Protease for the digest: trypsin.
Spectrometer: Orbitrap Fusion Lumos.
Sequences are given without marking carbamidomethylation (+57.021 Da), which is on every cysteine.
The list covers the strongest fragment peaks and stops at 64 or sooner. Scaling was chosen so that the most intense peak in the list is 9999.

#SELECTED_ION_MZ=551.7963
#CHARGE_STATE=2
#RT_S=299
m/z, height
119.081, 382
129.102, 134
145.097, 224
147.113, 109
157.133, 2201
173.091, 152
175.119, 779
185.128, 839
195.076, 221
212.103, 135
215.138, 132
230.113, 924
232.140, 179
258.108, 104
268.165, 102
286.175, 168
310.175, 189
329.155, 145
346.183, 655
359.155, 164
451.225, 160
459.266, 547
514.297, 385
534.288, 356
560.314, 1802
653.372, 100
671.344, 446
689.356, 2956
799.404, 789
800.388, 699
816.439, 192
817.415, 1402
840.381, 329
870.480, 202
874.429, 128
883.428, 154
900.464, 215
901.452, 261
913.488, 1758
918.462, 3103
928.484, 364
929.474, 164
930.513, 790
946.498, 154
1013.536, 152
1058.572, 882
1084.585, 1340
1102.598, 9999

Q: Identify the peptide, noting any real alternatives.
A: AITQETINGR, secure

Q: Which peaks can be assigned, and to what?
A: 157.133 is a2 | 175.119 is y1 | 185.128 is b2 | 212.103 is int(TQ-H2O) | 215.138 is int(IT) | 230.113 is int(TQ) | 232.140 is y2 | 258.108 is int(QE) | 268.165 is b3-H2O | 286.175 is b3 | 329.155 is y3-NH3 | 346.183 is y3 | 359.155 is int(TQE) | 451.225 is y8-NH3^2 | 459.266 is y4 | 560.314 is y5 | 671.344 is y6-H2O | 689.356 is y6 | 799.404 is y7-H2O | 800.388 is y7-NH3 | 817.415 is y7 | 918.462 is y8 | 1013.536 is y9-H2O

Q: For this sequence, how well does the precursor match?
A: The expected m/z is 551.7962, making the error +0.2 ppm.

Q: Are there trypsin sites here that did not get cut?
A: Count: 0.

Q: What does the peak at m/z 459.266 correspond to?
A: It is y4 at m/z 459.266: the last 4 residues (INGR), charge 1+.